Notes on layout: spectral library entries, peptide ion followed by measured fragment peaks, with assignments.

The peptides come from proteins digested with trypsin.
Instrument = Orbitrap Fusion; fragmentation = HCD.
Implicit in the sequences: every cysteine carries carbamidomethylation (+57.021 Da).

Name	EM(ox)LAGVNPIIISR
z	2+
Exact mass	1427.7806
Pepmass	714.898
ProductMz	norm. int.	label
129.102	20
167.081	68
173.386	33
175.119	43	y_1
178.049	30
185.092	45
185.128	20	internal LA
195.077	97
196.060	220
213.087	110	b_2-CH4SO
231.079	30
233.132	18	internal M(ox)L-CO
242.149	29	internal LAG
259.074	537	b_2-H2O
261.126	34	internal M(ox)L
262.151	157	y_2
271.138	18	internal GVN
277.085	465	b_2
289.122	36
308.160	29
313.223	22
324.229	26	internal PII
326.171	40	b_3-CH4SO
332.164	19	internal M(ox)LA
341.217	21	y_6-NH3++
342.176	20	internal AGVN
344.163	164
360.158	48
372.158	571	b_3-H2O
375.234	220	y_3
379.195	22
390.169	203	b_3
415.199	24
417.180	20
436.218	25
438.271	24	internal NPII
443.195	217	b_4-H2O
461.207	41	b_4
472.221	25
488.320	150	y_4
500.217	259	b_5-H2O
518.226	27	b_5
535.283	19
553.297	31	b_6-CH4SO
571.290	47
599.287	58	b_6-H2O
601.401	35	y_5
617.300	30	b_6
667.337	18	b_7-CH4SO
681.429	19	y_6-NH3
682.899	19	precursor-CH4SO++
698.455	551	y_6
781.936	19
795.470	33	y_7-NH3
812.498	733	y_7
823.464	33
911.566	175	y_8
951.568	31	y_9-NH3
968.587	1000	y_9
1006.884	22
1006.995	18
1039.625	614	y_10
1152.707	479	y_11
1304.287	19
Chance of being right: 99%

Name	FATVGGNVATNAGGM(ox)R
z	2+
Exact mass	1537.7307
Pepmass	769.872
ProductMz	norm. int.	label
120.081	265	Imm-F
126.055	239
127.087	68
129.102	138
138.055	393
144.065	94
155.081	71	internal AT-H2O
155.118	81
162.076	95
168.066	177
173.092	68	internal AT
173.128	256	internal TV-CO
173.389	84
175.119	101	y_1
186.076	98
191.118	246	a_2
201.123	99	internal TV
204.087	216
219.113	479	b_2
226.118	58
229.093	76	internal GGN
244.129	95
258.145	59	internal TVG
276.133	97
283.140	68
302.150	632	b_3-H2O
320.160	604	b_3
328.161	139	internal VGGN
373.224	182
377.155	108
382.209	75
391.234	70
401.218	251	b_4-H2O
412.182	86
433.207	63
436.197	177	y_4
458.237	68	b_5-H2O
493.239	59
507.233	73	y_5
602.291	69
610.296	86	y_13++
621.277	187	y_6
629.305	57	b_7-H2O
630.288	96	b_7-NH3
651.809	59	y_14-H2O++
658.326	248	y_7-CH4SO
722.325	439	y_7
728.372	71	b_8-H2O
729.364	649	b_8-NH3
761.368	91
793.362	929	y_8
828.430	137	y_9-CH4SO
892.432	199	y_9
942.474	70	y_10-CH4SO
999.494	253	y_11-CH4SO
1006.472	178	y_10
1056.517	840	y_12-CH4SO
1063.496	302	y_11
1103.493	63	y_12-NH3
1120.515	1000	y_12
1155.585	104	y_13-CH4SO
1219.583	114	y_13
1320.642	58	y_14
1321.633	69
Chance of being right: 99%

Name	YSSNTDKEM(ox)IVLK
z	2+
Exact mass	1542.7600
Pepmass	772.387
ProductMz	norm. int.	label
126.055	367
129.102	354	y_1-H2O
130.086	164	y_1-NH3
136.076	446	Imm-Y
138.055	648
144.066	109
147.113	459	y_1
155.081	88
162.076	192
168.065	298
173.383	104
173.392	129
175.119	91
178.086	78
185.165	83
186.076	210
204.087	416
223.108	266	a_2
226.119	127
242.186	86	y_2-H2O
251.102	211	b_2
260.197	766	y_2
283.141	83
301.140	78
320.123	112	b_3-H2O
359.265	312	y_3
536.717	147	b_9++
547.259	76
571.826	76
579.258	93
593.259	148	b_10++
604.326	75
615.339	130	y_11-CH4SO++
634.288	78
638.331	84	y_11-H2O++
647.340	365	y_11++
647.841	449	y_11++ 13C
658.855	187	y_12-CH4SO++
682.341	79	y_12-NH3++
690.855	176	y_12++
691.359	201	y_12++ 13C
731.381	124
731.882	144
740.388	1000	precursor-CH4SO++
748.427	85	y_6
754.871	91
763.378	131	precursor-H2O++
763.876	152	precursor-NH3++
765.324	78
853.375	75
876.521	102	y_7
925.395	79	b_8
974.670	85
991.548	149	y_8
1010.446	80
1043.429	91
1072.425	93	b_9
1092.594	95	y_9
1100.542	75
1185.510	138	b_10
1220.574	97	b_11-CH4SO
1229.658	91
1284.578	173	b_11
1293.679	126	y_11
Chance of being right: 99%